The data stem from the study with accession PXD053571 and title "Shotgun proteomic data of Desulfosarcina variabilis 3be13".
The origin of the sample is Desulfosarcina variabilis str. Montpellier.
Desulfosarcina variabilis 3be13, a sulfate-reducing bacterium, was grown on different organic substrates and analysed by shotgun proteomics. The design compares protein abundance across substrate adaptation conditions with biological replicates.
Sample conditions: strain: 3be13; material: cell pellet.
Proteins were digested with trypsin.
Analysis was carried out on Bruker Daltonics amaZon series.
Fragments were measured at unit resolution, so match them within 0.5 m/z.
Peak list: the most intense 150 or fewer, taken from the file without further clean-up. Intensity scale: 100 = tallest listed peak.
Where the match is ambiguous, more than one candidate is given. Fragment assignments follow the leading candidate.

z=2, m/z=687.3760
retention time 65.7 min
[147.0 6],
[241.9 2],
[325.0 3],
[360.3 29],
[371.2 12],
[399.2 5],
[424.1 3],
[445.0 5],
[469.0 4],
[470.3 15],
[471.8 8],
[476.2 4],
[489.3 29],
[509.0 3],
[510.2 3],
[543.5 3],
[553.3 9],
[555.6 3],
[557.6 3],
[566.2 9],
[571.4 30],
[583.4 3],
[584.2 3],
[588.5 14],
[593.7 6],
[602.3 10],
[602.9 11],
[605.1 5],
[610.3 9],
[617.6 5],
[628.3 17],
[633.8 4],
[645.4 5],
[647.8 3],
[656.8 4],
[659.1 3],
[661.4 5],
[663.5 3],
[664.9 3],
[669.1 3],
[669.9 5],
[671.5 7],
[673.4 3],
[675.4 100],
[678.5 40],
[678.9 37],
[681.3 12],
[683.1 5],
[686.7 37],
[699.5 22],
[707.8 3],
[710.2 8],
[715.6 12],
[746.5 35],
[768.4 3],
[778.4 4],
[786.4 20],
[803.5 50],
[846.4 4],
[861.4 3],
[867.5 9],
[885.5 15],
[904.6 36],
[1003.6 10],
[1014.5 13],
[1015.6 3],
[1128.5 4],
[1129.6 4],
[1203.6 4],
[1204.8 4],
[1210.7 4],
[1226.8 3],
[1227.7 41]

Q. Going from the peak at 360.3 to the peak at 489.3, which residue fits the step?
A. The gap amounts to 129.0; the matching residue is glutamate (E) at residue mass 129.0.

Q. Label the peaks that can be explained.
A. y3 +NVK = 360.3; y4 +E = 489.3; y5 +V = 588.5; y6 +S = 675.4; y7 +A = 746.5; y8 +G = 803.5; y9 +T = 904.6; y10 +V = 1003.6; y12 +AE = 1203.6; y12²⁺ = 602.3; b4 = 371.2; b5 +V = 470.3; b6 +T = 571.4; b7 +G = 628.3; b8 +A = 699.5; b9 +S = 786.4; b10 +V = 885.5; b11 +E = 1014.5; b12 +N = 1128.5; b13 +V = 1227.7; b6-H2O = 553.3; b7-H2O = 610.3; b9-H2O = 768.4; b10-H2O = 867.5; b13-NH3 = 1210.7; a6 = 543.5; a8 = 671.5; prec-H2O²⁺ = 678.5; b11 iso1 = 1015.6; b12 iso1 = 1129.6

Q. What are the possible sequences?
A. AVAEVTGASVENVK
P(correct): 99%

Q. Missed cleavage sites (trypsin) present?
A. No, none.

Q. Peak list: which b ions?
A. b4, b5, b6, b7, b8, b9, b10, b11, b12 and b13.

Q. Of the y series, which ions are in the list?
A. y3, y4, y5, y6, y7, y8, y9, y10 and y12.